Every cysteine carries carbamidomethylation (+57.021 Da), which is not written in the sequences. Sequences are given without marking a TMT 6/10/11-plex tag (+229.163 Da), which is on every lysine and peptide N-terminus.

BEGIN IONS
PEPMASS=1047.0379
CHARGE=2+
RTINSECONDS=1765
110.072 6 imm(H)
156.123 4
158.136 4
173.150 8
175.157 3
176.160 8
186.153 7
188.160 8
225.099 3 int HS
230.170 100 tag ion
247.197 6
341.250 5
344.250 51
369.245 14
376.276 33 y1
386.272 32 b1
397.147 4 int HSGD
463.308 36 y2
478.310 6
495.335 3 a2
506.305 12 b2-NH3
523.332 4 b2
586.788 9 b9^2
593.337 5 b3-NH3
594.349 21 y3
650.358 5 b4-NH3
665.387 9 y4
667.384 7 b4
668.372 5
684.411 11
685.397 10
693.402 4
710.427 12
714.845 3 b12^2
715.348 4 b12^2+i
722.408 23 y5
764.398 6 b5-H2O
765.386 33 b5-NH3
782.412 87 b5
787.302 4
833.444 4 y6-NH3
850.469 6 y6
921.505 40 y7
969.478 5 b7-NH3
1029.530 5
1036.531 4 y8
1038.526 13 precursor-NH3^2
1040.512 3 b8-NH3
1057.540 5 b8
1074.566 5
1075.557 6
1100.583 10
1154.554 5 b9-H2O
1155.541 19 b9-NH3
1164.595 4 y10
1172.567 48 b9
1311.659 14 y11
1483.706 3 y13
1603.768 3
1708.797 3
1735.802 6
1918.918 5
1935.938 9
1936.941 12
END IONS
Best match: RHSGDFGADAQGAMSK, 99%
Modified residues: only the fixed ones | Elemental formula: C82[13C]8H143N25[15N]2O28S | Calculated monoisotopic mass: 2092.0526 Da | Intensity explained: 72% | From protein: Myoglobin (Mb, P04247) | Residues: 119-134 | Protein's organism: Mus musculus

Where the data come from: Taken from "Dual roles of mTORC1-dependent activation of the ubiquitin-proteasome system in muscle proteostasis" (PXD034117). The sample material stems from Mus musculus. Recorded for this sample: material: skeletal muscle. The enzyme used for digestion was trypsin. Instrument | Q Exactive HF.